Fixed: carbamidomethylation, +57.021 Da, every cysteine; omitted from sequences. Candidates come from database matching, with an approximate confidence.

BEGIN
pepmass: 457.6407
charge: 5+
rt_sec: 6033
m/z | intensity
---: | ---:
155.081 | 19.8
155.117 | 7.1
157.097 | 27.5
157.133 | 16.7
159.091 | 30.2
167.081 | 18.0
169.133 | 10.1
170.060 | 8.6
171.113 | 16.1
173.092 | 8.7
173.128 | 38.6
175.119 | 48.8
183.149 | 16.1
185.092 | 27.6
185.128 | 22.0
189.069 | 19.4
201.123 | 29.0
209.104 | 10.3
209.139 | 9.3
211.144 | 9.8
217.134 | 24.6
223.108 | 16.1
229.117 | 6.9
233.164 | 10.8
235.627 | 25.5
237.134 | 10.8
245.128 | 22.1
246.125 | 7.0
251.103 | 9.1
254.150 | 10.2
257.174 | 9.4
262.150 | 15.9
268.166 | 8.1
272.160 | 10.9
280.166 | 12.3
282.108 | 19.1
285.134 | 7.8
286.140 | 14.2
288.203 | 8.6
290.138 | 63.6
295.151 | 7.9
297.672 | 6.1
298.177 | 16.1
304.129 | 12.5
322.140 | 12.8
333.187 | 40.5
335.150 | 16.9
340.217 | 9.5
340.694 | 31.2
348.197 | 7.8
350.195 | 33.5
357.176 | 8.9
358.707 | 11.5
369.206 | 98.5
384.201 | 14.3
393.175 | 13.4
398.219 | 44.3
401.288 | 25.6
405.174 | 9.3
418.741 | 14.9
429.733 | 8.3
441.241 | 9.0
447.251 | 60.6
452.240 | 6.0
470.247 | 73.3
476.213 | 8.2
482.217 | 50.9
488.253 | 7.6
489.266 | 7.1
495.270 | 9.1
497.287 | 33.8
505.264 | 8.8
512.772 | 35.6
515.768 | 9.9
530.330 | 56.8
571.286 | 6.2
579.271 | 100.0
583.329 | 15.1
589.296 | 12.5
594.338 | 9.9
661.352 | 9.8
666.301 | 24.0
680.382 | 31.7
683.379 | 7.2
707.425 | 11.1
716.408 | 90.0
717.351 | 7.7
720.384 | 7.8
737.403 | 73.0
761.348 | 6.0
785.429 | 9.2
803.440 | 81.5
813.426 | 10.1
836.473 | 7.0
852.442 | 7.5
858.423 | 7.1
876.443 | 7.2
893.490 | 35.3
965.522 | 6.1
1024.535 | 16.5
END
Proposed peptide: IASYATAGLDPSIMGVGPIHASR, 99%
Molecular formula: C100H162N28O31S
Matched intensity: 40%
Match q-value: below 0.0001
Protein match: Acetyl-CoA acetyltransferase (phbA, Q5LXA8)
Residues: 274-296
Protein's organism: Ruegeria pomeroyi
Peak assignments:
157.133: a2
175.119: y1
185.128: b2
235.627: y4++
254.150: b3-H2O
262.150: y2
268.166: int(GPI)
272.160: b3
280.166: int(PSI-H2O)
286.140: int(GLD)
298.177: int(PSI)
304.129: int(ASY-H2O)
322.140: int(ASY)
333.187: y3
340.694: y6++
357.176: int(AGLD)
369.206: y7++
393.175: int(ASYA)
418.741: y8++
441.241: y13+++
447.251: y9++
452.240: y4-H2O
470.247: y4
488.253: b5-H2O
512.772: y10++
583.329: y5
589.296: b6-H2O
661.352: y13++
680.382: y6
717.351: b8-H2O
720.384: y7-NH3
737.403: y7
836.473: y8
893.490: y9
1024.535: y10

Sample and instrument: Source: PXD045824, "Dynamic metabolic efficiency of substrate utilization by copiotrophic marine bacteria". The study covers Alteromonas macleodii and Ruegeria pomeroyi DSS-3. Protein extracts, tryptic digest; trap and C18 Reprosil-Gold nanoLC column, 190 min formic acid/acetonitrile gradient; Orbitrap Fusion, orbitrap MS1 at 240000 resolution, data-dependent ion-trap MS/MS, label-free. Conditions of this sample: strain: DSS-3; material: cells; medium: glucose + acetate. Protease used: trypsin. MS/MS acquired on Orbitrap Fusion.